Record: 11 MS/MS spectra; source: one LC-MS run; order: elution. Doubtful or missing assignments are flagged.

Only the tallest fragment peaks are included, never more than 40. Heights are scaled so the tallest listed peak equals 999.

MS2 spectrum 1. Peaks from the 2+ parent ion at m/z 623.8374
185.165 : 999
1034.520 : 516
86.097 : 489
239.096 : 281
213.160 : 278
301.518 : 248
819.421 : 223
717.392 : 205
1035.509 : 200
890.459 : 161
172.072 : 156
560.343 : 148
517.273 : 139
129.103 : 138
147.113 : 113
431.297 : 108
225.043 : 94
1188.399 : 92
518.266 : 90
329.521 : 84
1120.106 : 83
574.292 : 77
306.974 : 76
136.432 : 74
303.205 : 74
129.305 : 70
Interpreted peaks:
* 147.113 = y_1 +K
* 431.297 = y_3 +K(+57.02)V
* 560.343 = y_4 +E
* 819.421 = y_7 +GSD
* 890.459 = y_8 +A
* 1034.520 = y_10 +GS
* 213.160 = b_2 +VI
* 129.103 = y_1-18
* 185.165 = a_2
* 86.097 = imm(L/I)
Match: VIGSAGSDEK(+57.02)VK
Certainty: tentative, 60%
Close rivals: something else, tentative, 40%

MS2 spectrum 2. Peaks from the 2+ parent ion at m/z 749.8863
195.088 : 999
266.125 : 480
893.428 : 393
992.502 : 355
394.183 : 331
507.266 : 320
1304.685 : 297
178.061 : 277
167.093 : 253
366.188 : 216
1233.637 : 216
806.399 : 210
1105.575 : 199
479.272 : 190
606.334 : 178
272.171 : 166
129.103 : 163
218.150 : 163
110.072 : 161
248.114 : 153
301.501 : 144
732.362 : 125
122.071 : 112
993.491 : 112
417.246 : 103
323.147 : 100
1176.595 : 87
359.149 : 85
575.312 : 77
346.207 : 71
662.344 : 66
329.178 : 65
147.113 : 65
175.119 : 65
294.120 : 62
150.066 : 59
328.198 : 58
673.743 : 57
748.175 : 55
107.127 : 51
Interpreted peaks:
* 147.113 = y_1 +K
* 218.150 = y_2 +A
* 346.207 = y_3 +Q
* 417.246 = y_4 +A
* 575.312 = y_6 +GT
* 662.344 = y_7 +S
* 806.399 = y_9 +GS
* 893.428 = y_10 +S
* 992.502 = y_11 +V
* 1105.575 = y_12 +I
* 1233.637 = y_14 +GA
* 1304.685 = y_15 +A
* 195.088 = b_2 +GH
* 266.125 = b_3 +A
* 323.147 = b_4 +G
* 394.183 = b_5 +A
* 507.266 = b_6 +I
* 606.334 = b_7 +V
* 129.103 = y_1-18
* 328.198 = y_3-18
* 329.178 = y_3-17
* 732.362 = y_8-17
* 366.188 = y_8-18^2
* 248.114 = b_3-18
* 167.093 = a_2
* 479.272 = a_6
* 110.072 = imm(H)
Match: GHAGAIVSGSSGTAQAK
Certainty: firm, 99%
Modifications: none
Elemental formula: C61H103N21O23
Calculated mass: 1497.7536 Da

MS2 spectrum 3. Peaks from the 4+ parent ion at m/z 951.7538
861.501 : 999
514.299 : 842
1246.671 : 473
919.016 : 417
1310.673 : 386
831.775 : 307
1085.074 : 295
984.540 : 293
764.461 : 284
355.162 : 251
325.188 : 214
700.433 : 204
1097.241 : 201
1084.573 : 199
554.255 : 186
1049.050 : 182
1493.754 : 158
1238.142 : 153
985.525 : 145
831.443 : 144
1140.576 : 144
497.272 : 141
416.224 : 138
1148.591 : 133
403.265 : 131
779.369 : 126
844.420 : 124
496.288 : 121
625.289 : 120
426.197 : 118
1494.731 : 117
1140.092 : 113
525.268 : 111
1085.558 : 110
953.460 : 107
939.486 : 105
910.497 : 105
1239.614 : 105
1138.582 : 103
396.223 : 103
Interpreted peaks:
* 700.433 = y_13^2
* 764.461 = y_15^2 +GA
* 861.501 = y_17^2 +GH
* 919.016 = y_18^2 +N(+0.98)
* 984.540 = y_19^2 +M
* 1049.050 = y_20^2 +E
* 1084.573 = y_21^2 +A
* 1148.591 = y_22^2 +Q
* 1246.671 = y_24^2 +PV
* 831.443 = y_24^3
* 514.299 = b_5
* 939.486 = b_9
* 1138.582 = b_11 +QA
* 1239.614 = b_12 +T
* 1310.673 = b_13 +A
* 910.497 = y_18-17^2
* 1140.092 = y_22-17^2
* 1238.142 = y_24-17^2
* 496.288 = b_5-18
* 497.272 = b_5-17
* 525.268 = b_10-18^2
* 325.188 = internal PVQ
* 355.162 = internal PEQ
* 396.223 = internal APVQ
* 426.197 = internal PEQA
* 554.255 = internal PEQAQ
* 831.775 = y_24^3 13C
* 1085.074 = y_21^2 13C
Match: KQTGVPEQAQATAPVQAEMN(+0.98)GHGAPTAPRPLAKPPVR with an M+2 precursor
Certainty: good, 90%
Modifications: deamidation on N20
Elemental formula: C164H269N51O51S
Calculated mass: 3800.9744 Da

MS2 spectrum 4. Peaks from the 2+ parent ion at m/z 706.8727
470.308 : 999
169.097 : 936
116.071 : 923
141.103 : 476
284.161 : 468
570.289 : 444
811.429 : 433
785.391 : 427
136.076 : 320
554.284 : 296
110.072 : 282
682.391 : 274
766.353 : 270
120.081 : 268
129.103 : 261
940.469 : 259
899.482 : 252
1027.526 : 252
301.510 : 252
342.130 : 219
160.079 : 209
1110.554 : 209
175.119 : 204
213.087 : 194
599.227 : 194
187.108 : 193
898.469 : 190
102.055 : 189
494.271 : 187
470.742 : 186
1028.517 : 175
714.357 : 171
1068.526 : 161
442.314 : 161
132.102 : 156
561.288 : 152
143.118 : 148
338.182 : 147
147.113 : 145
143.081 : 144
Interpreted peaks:
* 116.071 = y_1 +P
* 187.108 = y_2 +A
* 284.161 = y_3 +P
* 338.182 = b_3 +TVH
* 494.271 = b_5 +GV
* 714.357 = b_7 +GY
* 785.391 = b_8 +A
* 898.469 = b_9 +L
* 1027.526 = b_10 +E
* 169.097 = y_2-18
* 1110.554 = b_11-18
* 102.055 = imm(E)
* 110.072 = imm(H)
* 136.076 = imm(Y)
Match: TVHGVGYALETPAP with an M+1 precursor
Certainty: good, 90%
Modifications: none
Elemental formula: C64H98N16O20
Calculated mass: 1410.7143 Da

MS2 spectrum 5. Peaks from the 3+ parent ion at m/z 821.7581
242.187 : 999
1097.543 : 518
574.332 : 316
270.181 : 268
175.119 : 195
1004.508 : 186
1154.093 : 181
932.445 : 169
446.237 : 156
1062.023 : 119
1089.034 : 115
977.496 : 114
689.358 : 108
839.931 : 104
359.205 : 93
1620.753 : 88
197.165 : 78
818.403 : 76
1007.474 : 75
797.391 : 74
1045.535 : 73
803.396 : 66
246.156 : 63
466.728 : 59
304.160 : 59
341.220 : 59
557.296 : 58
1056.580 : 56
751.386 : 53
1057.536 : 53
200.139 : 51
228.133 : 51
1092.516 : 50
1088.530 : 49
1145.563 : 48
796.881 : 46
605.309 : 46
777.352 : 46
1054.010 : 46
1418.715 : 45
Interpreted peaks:
* 175.119 = y_1 +R
* 359.205 = y_3 +PS
* 446.237 = y_4 +S
* 574.332 = y_5 +K
* 689.358 = y_6 +D
* 818.403 = y_7 +E
* 932.445 = y_8 +N
* 466.728 = y_8^2
* 1045.535 = y_9 +L
* 839.931 = y_15^2
* 1004.508 = y_18^2 +TLD
* 1062.023 = y_19^2 +D
* 1097.543 = y_20^2 +A
* 1154.093 = y_21^2 +L
* 270.181 = b_2 +(+57.02)-VL
* 341.220 = b_3 +A
* 557.296 = b_5 +DT
* 1088.530 = y_20-18^2
* 1089.034 = y_20-17^2
* 1145.563 = y_21-17^2
* 242.187 = a_2
* 200.139 = internal LN-28
* 228.133 = internal LN
Match: (+57.02)-VLADTLDRATGTFLNEDKSPSR
Certainty: good, 85%
Close rivals: something else, speculative, 15%
Modifications: carbamidomethylation on the N-terminus
Elemental formula: C104H171N31O38
Calculated mass: 2462.2401 Da

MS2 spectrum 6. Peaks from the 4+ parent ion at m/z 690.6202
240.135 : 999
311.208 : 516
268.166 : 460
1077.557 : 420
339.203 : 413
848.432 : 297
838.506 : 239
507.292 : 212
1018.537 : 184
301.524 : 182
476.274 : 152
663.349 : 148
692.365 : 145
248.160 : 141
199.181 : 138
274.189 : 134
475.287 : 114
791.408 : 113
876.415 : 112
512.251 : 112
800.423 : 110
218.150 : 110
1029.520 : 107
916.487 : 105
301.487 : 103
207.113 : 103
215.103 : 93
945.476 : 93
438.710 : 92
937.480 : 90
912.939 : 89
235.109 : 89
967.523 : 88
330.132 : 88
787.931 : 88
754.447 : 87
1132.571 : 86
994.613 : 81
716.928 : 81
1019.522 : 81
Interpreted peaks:
* 218.150 = y_2 +AK
* 475.287 = y_5 +SGI
* 663.349 = y_7 +GM
* 791.408 = y_9 +GA
* 848.432 = y_10 +G
* 1018.537 = y_12 +GI
* 268.166 = b_3 +PAV
* 507.292 = b_6 +PAA
* 1077.557 = b_23^2
* 240.135 = internal PAA
* 339.203 = internal AVPA
Match: PAVPAAVPGAMERPHFIGIGGAGMSGIAK
Certainty: good, 90%
Modifications: none
Elemental formula: C123H199N35O33S2
Calculated mass: 2758.4411 Da

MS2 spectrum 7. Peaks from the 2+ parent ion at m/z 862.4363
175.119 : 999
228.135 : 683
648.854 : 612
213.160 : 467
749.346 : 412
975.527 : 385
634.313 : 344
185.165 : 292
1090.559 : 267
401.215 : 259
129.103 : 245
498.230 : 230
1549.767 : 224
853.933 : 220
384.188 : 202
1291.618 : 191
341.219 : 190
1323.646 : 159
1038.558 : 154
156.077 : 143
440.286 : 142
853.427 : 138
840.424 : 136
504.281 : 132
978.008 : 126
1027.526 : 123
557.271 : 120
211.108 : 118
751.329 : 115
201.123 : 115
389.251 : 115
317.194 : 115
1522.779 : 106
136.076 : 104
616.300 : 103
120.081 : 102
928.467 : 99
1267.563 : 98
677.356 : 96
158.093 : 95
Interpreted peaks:
* 175.119 = y_1 +R
* 401.215 = y_3 +PE
* 616.300 = y_5 +TN
* 975.527 = y_8 +LFV
* 1090.559 = y_9 +D
* 228.135 = b_2 +VQ
* 341.219 = b_3 +L
* 440.286 = b_4 +V
* 634.313 = b_6 +GD(+21.98)
* 749.346 = b_7 +D
* 1323.646 = b_12
* 1549.767 = b_14 +PE
* 158.093 = y_1-17
* 384.188 = y_3-17
* 498.230 = y_4-17
* 1267.563 = y_11-17
* 211.108 = b_2-17
* 853.427 = precursor-18^2
* 853.933 = precursor-17^2
* 185.165 = internal LV-28
* 201.123 = internal VT
* 213.160 = internal LV
* 120.081 = imm(F)
Match: VQLVGDDLFVTNPER, carrying a sodium ion in place of a proton (+21.982 Da) at an undetermined site
Certainty: fair, 65%
Close rivals: VQIVGDDLFVTNPER with a sodium ion in place of a proton (+21.982 Da) (unlocalised), speculative, 25%

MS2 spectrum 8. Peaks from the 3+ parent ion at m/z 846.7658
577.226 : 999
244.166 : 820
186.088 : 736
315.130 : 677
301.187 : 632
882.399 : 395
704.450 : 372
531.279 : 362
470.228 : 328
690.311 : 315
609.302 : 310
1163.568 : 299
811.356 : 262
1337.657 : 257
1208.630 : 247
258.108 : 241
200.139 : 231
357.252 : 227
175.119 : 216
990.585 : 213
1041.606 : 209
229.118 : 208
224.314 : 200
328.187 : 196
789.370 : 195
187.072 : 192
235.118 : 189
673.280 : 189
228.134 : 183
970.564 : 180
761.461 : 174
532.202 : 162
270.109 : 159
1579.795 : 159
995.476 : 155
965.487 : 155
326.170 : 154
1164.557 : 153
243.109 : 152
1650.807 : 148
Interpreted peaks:
* 244.166 = y_2 +PK
* 357.252 = y_3 +L
* 704.450 = y_6 +PHL
* 990.585 = y_9 +TNA
* 1208.630 = y_11 +SM
* 1579.795 = y_15
* 1650.807 = y_16 +A
* 186.088 = b_2 +(+57.02)-AG
* 315.130 = b_3 +E
* 577.226 = b_5 +FD
* 690.311 = b_6 +I
* 789.370 = b_7 +V
* 187.072 = internal GE
* 228.134 = internal VAG
* 229.118 = internal DI
* 235.118 = internal PH
* 243.109 = internal GGQ
* 258.108 = internal QE
* 328.187 = internal DIV
Match: (+57.02)-AGEFDIVVAGGQESMTNAPHLLPK
Certainty: fair, 70%
Close rivals: something else, speculative, 30%

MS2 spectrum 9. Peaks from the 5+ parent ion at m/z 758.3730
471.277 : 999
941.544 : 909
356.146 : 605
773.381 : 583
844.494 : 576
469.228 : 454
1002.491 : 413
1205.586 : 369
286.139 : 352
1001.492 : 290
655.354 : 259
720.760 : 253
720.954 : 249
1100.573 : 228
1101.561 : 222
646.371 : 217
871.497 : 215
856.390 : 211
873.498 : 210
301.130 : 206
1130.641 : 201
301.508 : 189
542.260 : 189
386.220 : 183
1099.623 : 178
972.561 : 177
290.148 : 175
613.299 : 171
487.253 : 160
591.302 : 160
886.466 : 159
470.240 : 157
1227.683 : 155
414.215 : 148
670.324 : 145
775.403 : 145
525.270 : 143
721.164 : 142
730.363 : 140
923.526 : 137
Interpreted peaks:
* 844.494 = y_7
* 941.544 = y_8 +P
* 471.277 = y_8^2
* 1099.623 = y_10 +GT
* 1227.683 = y_12 +GA
* 286.139 = b_3 +TSP
* 923.526 = y_8-18
* 356.146 = internal PEE
Match: TSPEELIAAAHSSC(+57.02)FNM(+15.99)AFSHALAGAGTPPTRLETK with an M+1 precursor
Certainty: tentative, 55%
Close rivals: something else, tentative, 45%

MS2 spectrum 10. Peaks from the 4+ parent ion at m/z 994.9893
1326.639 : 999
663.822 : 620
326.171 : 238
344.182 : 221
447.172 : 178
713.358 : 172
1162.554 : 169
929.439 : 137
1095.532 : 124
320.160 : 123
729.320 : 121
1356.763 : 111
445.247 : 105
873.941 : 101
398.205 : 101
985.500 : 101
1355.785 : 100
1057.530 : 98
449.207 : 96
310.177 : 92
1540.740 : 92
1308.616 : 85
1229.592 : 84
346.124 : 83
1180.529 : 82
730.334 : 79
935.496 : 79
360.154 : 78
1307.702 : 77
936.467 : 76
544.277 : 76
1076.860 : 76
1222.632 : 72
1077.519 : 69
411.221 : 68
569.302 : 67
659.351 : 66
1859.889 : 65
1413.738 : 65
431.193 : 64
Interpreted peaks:
* 310.177 = y_2 +YK
* 411.221 = y_3 +T
* 569.302 = y_5 +GT
* 729.320 = y_6 +C(+57.02)
* 929.439 = y_8 +SI
* 1057.530 = y_9 +K
* 1229.592 = y_11 +GD
* 1326.639 = y_12 +P
* 663.822 = y_12^2
* 713.358 = y_13^2 +V
* 1540.740 = y_14 +D
* 1095.532 = y_30^3
* 344.182 = b_3 +LET
* 1308.616 = y_12-18
* 326.171 = b_3-18
* 544.277 = b_5-18
* 730.334 = b_7-18
* 936.467 = b_17-18^2
* 320.160 = internal TFA
* 346.124 = internal TED
* 398.205 = internal PGDK
* 447.172 = internal TTED
* 449.207 = internal ETFA
Match: LETFAEGPVELVRGDEFTITTEDVPGDKSIC(+57.02)GTTYK with an M+2 precursor
Certainty: good, 90%
Modifications: carbamidomethylation on C31
Elemental formula: C174H272N42O62S
Calculated mass: 3973.9143 Da

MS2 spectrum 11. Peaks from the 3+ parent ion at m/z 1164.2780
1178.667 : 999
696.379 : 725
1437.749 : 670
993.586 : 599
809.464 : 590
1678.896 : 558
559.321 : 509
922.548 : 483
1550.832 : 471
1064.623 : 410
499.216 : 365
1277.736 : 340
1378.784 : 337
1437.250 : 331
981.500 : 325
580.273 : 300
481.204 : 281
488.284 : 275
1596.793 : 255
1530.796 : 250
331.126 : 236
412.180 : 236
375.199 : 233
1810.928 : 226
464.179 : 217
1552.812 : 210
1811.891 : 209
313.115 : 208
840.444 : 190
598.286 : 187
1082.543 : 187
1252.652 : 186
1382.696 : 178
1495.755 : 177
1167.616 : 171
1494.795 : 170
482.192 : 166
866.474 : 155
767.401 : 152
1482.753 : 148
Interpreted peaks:
* 375.199 = y_3 +AER
* 488.284 = y_4 +L
* 559.321 = y_5 +A
* 696.379 = y_6 +H
* 809.464 = y_7 +L
* 922.548 = y_8 +L
* 993.586 = y_9 +A
* 1064.623 = y_10 +A
* 1178.667 = y_11 +N
* 1277.736 = y_12 +V
* 1378.784 = y_13 +T
* 1550.832 = y_15 +GD
* 1678.896 = y_17 +GA
* 1437.250 = y_28^2
* 331.126 = b_4
* 1382.696 = b_14
* 1596.793 = b_16 +VD
* 1810.928 = b_18 +TI
* 767.401 = y_15-17^2
* 313.115 = b_4-18
* 412.180 = b_5-18
* 499.216 = b_6-18
* 598.286 = b_7-18
* 1437.749 = y_28^2 13C
Match: GGDTVSVPGERVEVVDTIGAGDTVNAALLHALAER with an M+2 precursor
Certainty: firm, 99%
Modifications: none
Elemental formula: C148H246N44O53
Calculated mass: 3487.7907 Da

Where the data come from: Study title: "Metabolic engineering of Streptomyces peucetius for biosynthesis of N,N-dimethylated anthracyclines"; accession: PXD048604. This sample is of Streptomyces peucetius subsp. caesius origin. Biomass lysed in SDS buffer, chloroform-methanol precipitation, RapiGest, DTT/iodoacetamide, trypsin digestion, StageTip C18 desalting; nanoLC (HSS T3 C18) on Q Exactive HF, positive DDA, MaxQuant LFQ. Digestion enzyme: trypsin. Acquired on Q Exactive HF with HCD.